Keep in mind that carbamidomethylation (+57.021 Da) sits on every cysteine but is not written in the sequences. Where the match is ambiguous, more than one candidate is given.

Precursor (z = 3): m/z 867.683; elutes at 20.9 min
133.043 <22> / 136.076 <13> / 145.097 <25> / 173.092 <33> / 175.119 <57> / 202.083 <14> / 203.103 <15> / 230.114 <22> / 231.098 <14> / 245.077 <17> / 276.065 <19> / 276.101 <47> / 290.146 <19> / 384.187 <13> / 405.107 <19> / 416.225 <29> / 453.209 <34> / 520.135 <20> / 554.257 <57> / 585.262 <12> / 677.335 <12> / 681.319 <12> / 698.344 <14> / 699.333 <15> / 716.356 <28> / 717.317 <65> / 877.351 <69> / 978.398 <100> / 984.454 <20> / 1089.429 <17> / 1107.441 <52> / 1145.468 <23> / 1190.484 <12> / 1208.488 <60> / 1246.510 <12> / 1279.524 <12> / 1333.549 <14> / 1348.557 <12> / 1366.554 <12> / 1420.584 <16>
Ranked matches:
1) TATQSNICDEDSATETCYTYDR	99%
Chemical formula: C103H157N29O46S2
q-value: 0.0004
Protein's organism: Homo sapiens
Observed mass: 2600.027 Da
Peptide ends: one end was not made by the enzyme
Matched peaks: 978.398 is y7 | 877.351 is y6 | 717.317 is y5 | 1208.488 is y9 | 554.257 is y4 | 175.119 is y1 | 1107.441 is y8 | 453.209 is y3 | 173.092 is b2 | 716.356 is b7 | 145.097 is a2 | 230.114 is TQ internal | 133.043 is imm(C(cam)) | 520.135 is CDED internal | 290.146 is y2 | 405.107 is CDE internal | 276.065 is CD internal | 1089.429 is y8-H2O | 245.077 is DE internal | 203.103 is TE-CO internal | 699.333 is b7-NH3 | 698.344 is b7-H2O | 202.083 is SN internal | 231.098 is TE internal | 384.187 is b4-H2O | 136.076 is imm(Y) | 1279.524 is y10 | 1190.484 is y9-H2O | 1366.554 is y11 | 1348.557 is y11-H2O | 585.262 is b6-H2O

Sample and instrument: Source species: Homo sapiens. Recorded for this sample: material: sputum. Proteins were subjected to digestion with trypsin. The spectra were recorded on Q Exactive HF.